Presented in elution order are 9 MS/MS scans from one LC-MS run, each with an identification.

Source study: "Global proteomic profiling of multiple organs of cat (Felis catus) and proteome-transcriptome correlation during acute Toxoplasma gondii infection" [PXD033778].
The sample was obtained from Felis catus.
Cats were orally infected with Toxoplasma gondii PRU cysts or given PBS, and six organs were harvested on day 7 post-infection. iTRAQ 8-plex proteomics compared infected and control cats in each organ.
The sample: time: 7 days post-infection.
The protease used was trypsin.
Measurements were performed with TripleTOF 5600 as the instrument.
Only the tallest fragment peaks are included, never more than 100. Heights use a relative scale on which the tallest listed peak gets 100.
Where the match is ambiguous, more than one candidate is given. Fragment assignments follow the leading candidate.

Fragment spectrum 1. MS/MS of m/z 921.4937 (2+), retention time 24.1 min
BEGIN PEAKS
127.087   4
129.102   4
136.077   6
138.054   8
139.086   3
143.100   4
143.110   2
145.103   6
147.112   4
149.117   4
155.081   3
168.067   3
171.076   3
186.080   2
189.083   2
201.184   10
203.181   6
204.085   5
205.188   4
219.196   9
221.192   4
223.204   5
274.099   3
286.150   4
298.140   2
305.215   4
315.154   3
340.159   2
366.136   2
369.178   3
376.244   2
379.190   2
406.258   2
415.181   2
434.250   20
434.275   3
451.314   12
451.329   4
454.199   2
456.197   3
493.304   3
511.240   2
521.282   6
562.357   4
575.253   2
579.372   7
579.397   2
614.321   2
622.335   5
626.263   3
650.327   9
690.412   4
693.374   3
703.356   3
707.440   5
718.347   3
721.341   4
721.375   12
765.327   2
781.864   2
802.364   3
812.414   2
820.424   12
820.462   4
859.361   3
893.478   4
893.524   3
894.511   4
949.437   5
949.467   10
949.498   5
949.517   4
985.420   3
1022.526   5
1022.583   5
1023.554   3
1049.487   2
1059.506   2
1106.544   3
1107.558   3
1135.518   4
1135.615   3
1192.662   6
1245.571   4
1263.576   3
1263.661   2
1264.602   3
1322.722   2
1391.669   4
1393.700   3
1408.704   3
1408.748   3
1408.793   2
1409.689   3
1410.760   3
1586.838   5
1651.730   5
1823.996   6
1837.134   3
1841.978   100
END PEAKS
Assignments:
y1: 451.314
y2: 579.372
y3: 707.440
y4: 893.524
y7: 1192.662
y9: 1408.748
b1: 434.250
b2: 521.282
b3: 650.327
b4: 721.375
b5: 820.424
b6: 949.467
b9: 1391.669
y2-NH3: 562.357
y3-NH3: 690.412
b4-H2O: 703.356
a1: 406.258
a3: 622.335
a4: 693.374
prec: 1841.978
Plausible peptides:
1) [iTRAQ8plex]-ESEAVEWQQK[iTRAQ8plex], probability 99%
Protein: FERM domain-containing protein (MSN, A0ABI7X2K5) | Order taken from the database: none

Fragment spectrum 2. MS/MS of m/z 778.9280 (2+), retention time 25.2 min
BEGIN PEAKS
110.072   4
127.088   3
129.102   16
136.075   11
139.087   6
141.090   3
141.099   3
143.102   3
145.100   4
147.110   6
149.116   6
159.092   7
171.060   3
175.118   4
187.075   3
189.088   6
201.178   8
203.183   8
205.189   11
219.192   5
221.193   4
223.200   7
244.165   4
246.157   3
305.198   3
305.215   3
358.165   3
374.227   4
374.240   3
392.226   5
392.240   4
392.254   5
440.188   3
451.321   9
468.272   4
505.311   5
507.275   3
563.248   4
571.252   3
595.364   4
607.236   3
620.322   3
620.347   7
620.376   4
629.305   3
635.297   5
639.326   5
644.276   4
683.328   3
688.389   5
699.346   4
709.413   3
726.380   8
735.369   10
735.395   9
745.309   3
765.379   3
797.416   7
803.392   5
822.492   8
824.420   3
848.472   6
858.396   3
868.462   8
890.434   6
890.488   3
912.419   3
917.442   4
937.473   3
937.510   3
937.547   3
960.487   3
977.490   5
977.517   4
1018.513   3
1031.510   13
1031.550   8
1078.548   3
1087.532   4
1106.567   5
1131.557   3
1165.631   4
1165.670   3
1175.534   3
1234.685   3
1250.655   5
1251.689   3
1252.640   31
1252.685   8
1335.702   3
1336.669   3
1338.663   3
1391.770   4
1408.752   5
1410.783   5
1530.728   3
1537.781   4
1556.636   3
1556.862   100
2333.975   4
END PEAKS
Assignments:
y1: 451.321
y3: 709.413
y4: 822.492
y5: 937.510
y7: 1165.631
b1: 392.240
b3: 620.347
b4: 735.395
b5: 848.472
b6: 977.517
b7: 1106.567
prec: 1556.862
intact tag: 305.215
Plausible peptides:
1) [iTRAQ8plex]-SIDDLEEK[iTRAQ8plex], probability 90%
Protein: Tropomyosin 1 (TPM1, A0ABI7YX75) | Order taken from the database: I2-D3

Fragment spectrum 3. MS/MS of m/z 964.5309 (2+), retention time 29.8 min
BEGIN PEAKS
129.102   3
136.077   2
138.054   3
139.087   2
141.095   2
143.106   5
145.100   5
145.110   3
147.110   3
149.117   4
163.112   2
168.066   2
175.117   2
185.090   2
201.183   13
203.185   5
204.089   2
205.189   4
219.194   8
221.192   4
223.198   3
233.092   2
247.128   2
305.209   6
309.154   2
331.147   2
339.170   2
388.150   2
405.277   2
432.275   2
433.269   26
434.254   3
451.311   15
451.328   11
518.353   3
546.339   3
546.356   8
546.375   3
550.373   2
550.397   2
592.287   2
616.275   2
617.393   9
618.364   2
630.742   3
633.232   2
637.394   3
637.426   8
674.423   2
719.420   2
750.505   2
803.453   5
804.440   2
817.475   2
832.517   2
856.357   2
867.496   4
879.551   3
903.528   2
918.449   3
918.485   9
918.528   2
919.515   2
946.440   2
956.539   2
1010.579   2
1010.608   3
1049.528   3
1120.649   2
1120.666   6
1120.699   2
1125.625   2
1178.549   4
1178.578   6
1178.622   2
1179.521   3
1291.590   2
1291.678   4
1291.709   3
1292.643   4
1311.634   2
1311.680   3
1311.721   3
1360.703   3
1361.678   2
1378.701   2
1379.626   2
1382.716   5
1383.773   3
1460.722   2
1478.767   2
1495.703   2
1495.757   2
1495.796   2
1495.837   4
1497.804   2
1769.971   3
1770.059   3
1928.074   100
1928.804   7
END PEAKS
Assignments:
y1: 451.311
y2: 550.397
y3: 637.426
y4: 750.505
y5: 879.551
y6: 1010.579
y7: 1125.625
y9: 1311.680
y10: 1382.716
y11: 1495.796
b1: 433.269
b2: 546.356
b3: 617.393
b4: 674.423
b5: 803.453
b6: 918.485
b7: 1049.528
b8: 1178.578
b10: 1378.701
y11-NH3: 1478.767
b10-NH3: 1361.678
b11-NH3: 1460.722
a1: 405.277
a2: 518.353
prec: 1928.074
Plausible peptides:
1) [iTRAQ8plex]-QLAGEDMEISVK[iTRAQ8plex], probability 99%
Protein: Calpain-1 catalytic subunit (IARS1, A0ABI7ZY33) | Order taken from the database: none

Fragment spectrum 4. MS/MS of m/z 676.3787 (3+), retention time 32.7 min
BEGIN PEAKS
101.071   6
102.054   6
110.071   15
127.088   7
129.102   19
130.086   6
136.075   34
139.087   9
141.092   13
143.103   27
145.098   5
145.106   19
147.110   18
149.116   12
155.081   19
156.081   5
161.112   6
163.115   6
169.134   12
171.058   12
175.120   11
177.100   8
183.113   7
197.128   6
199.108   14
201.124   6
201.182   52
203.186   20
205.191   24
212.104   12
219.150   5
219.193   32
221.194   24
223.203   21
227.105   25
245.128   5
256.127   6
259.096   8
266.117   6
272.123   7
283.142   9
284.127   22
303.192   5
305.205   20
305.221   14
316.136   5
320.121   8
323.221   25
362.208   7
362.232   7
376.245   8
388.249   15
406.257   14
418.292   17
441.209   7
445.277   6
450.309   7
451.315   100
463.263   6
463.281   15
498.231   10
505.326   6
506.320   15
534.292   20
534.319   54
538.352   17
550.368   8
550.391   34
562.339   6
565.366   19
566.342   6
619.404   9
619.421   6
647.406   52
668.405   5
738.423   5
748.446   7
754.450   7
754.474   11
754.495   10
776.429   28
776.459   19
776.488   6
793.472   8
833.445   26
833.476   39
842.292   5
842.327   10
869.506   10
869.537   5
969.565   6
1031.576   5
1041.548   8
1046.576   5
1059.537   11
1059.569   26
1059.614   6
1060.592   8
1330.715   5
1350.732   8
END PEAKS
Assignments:
y1: 451.315
y2: 550.391
y4: 754.474
y5: 869.506
b1: 406.257
b2: 463.281
b3: 534.319
b4: 647.406
b5: 776.459
b6: 833.476
b8: 1059.569
b2-H2O: 445.277
b8-H2O: 1041.548
a3: 506.320
a8: 1031.576
int VDG: 272.123
int EGP: 284.127
imm(E): 102.054
Plausible peptides:
1) [iTRAQ8plex]-TGALEGPEVDGFVK[iTRAQ8plex], probability 99%
Protein: Secretagogin (SCGN, A0ABI7YHL4) | Order taken from the database: P7-E8, G11-F12

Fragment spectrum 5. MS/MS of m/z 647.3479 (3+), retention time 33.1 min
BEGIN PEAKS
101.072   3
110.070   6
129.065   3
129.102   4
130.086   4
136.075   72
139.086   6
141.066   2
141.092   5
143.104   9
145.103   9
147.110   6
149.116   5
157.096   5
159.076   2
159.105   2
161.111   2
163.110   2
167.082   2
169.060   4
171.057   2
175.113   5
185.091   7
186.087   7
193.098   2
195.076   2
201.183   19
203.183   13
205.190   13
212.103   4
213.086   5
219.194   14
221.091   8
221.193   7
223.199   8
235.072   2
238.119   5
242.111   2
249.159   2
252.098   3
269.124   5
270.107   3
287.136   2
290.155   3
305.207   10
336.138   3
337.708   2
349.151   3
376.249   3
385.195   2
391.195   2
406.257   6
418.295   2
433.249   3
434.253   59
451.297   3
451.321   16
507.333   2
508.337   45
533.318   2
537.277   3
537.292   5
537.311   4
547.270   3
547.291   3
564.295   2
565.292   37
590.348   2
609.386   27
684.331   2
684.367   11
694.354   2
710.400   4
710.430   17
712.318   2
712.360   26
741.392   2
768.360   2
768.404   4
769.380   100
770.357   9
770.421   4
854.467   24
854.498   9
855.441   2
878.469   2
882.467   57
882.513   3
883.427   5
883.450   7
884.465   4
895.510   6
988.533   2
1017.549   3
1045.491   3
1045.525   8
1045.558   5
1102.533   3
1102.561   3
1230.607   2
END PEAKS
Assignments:
y2: 508.337
y3: 609.386
y4: 710.430
y6: 895.510
b1: 434.253
b2: 565.292
b3: 712.360
b4: 769.380
b5: 882.467
b6: 1045.525
b8: 1230.607
b3-H2O: 694.354
a1: 406.257
a2: 537.292
a3: 684.367
a5: 854.467
int TG-H2O: 141.066
int TG: 159.076
int GQ: 186.087
int YG-CO: 193.098
int YG: 221.091
int MFG: 336.138
int YGQ: 349.151
int GLYG: 391.195
imm(Y): 136.075
Plausible peptides:
1) [iTRAQ8plex]-EMFGLYGQTTGK[iTRAQ8plex], probability 99%
Protein: small monomeric GTPase (SAR1B, A0ABI7ZJK9) | Order taken from the database: G7-Q8, G11-K12

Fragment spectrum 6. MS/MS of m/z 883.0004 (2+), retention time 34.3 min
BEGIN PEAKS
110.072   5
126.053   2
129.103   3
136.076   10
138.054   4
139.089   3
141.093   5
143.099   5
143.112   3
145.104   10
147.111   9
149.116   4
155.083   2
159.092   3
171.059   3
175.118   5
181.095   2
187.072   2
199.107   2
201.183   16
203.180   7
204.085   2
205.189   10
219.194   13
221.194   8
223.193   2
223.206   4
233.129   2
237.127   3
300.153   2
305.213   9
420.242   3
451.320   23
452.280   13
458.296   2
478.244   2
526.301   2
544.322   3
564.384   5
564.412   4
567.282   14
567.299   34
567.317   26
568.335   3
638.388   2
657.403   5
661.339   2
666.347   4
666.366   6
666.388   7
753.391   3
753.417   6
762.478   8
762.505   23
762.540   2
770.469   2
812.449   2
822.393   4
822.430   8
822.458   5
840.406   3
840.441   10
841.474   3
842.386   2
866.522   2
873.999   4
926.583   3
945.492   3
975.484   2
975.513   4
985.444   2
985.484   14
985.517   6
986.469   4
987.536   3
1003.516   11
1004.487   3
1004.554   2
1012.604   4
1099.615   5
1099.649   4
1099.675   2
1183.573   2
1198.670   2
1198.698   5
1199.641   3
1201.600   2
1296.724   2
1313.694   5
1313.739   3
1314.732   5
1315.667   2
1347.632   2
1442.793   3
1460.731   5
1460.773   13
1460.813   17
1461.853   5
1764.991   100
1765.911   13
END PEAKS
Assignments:
y1: 451.320
y2: 564.412
y4: 762.505
y6: 1012.604
y7: 1099.615
y8: 1198.698
y9: 1313.739
b1: 452.280
b2: 567.317
b3: 666.366
b4: 753.417
b5: 840.441
b6: 1003.516
b8: 1201.600
y9-NH3: 1296.724
b5-H2O: 822.430
b6-H2O: 985.484
b8-H2O: 1183.573
a3: 638.388
a5: 812.449
a6: 975.513
prec-H2O++: 873.999
imm(Y): 136.076
intact tag: 305.213
Plausible peptides:
1) [iTRAQ8plex]-FDVSSYPTLK[iTRAQ8plex], probability 99%
Protein: Protein disulfide-isomerase (PDIA4, A0ABI8A4T8) | Order taken from the database: P7-T8

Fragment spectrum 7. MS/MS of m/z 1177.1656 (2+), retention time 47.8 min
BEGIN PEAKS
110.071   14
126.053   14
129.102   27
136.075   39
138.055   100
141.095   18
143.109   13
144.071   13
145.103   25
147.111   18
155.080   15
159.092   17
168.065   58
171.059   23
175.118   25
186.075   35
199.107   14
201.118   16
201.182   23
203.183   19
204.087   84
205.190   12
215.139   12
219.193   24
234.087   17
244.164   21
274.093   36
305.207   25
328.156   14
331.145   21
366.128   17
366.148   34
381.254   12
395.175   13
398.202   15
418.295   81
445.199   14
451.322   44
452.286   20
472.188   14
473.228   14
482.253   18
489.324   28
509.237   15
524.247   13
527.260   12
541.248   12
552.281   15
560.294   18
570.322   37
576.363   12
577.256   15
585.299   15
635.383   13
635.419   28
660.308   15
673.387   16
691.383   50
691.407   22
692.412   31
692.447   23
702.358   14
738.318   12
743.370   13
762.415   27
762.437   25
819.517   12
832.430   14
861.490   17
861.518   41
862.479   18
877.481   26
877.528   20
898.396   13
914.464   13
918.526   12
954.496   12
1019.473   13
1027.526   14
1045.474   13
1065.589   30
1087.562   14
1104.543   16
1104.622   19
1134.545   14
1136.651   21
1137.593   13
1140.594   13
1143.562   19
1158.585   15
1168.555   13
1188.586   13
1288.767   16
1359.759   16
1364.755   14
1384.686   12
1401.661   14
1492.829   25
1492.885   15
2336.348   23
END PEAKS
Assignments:
y1: 451.322
y4: 692.412
y8: 1104.622
y10: 1288.767
y12: 1492.829
b1: 418.295
b3: 576.363
b4: 691.383
b5: 762.437
b6: 861.490
b7: 918.526
b8: 1065.589
b4-H2O: 673.387
Plausible peptides:
1) [iTRAQ8plex]-IASDAVGFALNLGQGPSK[iTRAQ8plex], probability 99%
Protein: Galectin (LGALS2, A0ABI7ZHP8) | Order taken from the database: A2-S3, A9-L10, N11-Q14, G15-S17

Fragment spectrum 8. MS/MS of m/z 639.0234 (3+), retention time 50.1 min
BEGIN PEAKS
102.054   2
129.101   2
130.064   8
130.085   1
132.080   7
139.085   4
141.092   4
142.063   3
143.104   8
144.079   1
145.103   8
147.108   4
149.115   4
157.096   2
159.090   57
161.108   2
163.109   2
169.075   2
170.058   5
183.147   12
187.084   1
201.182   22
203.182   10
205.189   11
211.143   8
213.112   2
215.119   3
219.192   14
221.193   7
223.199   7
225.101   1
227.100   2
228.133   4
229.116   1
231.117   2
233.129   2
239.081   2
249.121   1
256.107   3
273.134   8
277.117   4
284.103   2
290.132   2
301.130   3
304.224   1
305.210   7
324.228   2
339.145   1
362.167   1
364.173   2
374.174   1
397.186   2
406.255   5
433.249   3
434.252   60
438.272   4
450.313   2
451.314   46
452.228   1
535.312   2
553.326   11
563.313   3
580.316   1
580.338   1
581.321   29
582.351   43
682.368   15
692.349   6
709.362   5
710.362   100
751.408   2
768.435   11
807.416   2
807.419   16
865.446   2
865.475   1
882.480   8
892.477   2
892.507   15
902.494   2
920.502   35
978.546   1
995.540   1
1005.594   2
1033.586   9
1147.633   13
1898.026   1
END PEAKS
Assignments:
y1: 451.314
y2: 582.351
y3: 768.435
y4: 882.480
b1: 434.252
b2: 581.321
b3: 710.362
b4: 807.419
b5: 920.502
b6: 1033.586
b7: 1147.633
y3-NH3: 751.408
y4-NH3: 865.446
y5-NH3: 978.546
b2-H2O: 563.313
b3-H2O: 692.349
b5-H2O: 902.494
a1: 406.255
a2: 553.326
a3: 682.368
a5: 892.507
a6: 1005.594
int PL-CO: 183.147
int PL: 211.143
int EP: 227.100
int LN: 228.133
int FE-CO: 249.121
int NW-CO: 273.134
int FE: 277.117
int NW: 301.130
int PLL: 324.228
int PLLN: 438.272
imm(E): 102.054
imm(W): 159.090
intact tag: 305.210
Plausible peptides:
1) [iTRAQ8plex]-EFEPLLNWMK[iTRAQ8plex], probability 99%
Protein: Histidine kinase/HSP90-like ATPase domain-containing protein (HSP90B1, A0ABI7Y6C6) | Order taken from the database: none

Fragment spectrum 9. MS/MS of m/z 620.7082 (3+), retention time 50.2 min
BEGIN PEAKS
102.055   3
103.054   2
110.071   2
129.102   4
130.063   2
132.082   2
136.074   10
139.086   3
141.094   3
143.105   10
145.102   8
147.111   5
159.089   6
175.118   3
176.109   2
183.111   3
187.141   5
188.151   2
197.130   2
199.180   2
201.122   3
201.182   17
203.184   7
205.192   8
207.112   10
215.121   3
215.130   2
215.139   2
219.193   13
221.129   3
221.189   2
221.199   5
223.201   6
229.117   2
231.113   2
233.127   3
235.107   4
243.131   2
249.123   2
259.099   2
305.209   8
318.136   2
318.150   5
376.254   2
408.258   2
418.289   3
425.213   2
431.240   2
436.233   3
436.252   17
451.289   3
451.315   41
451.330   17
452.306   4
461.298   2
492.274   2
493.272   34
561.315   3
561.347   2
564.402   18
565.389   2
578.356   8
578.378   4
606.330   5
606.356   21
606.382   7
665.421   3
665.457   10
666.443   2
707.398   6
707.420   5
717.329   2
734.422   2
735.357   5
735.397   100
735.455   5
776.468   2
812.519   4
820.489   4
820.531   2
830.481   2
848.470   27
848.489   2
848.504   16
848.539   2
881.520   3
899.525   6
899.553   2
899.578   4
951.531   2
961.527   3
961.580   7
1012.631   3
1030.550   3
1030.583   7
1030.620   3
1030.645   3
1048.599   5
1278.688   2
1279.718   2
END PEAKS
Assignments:
y1: 451.315
y2: 564.402
y3: 665.457
y4: 812.519
y5: 899.553
y6: 1012.631
b1: 436.252
b2: 493.272
b3: 606.356
b4: 735.397
b5: 848.489
b6: 961.580
b7: 1048.599
b5-H2O: 830.481
b7-H2O: 1030.583
b9-H2O: 1278.688
a1: 408.258
a3: 578.356
a5: 820.489
int LS-H2O: 183.111
int LS: 201.122
int SF-CO: 207.112
int TI: 215.139
int FT-CO: 221.129
int FT-H2O: 231.113
int SF: 235.107
int IE: 243.131
int FT: 249.123
imm(E): 102.055
Plausible peptides:
1) [iTRAQ8plex]-MGIEILSFTIK[iTRAQ8plex], probability 99%
Protein: Flotillin (FLOT2, A0ABI8AMH0) | Order taken from the database: none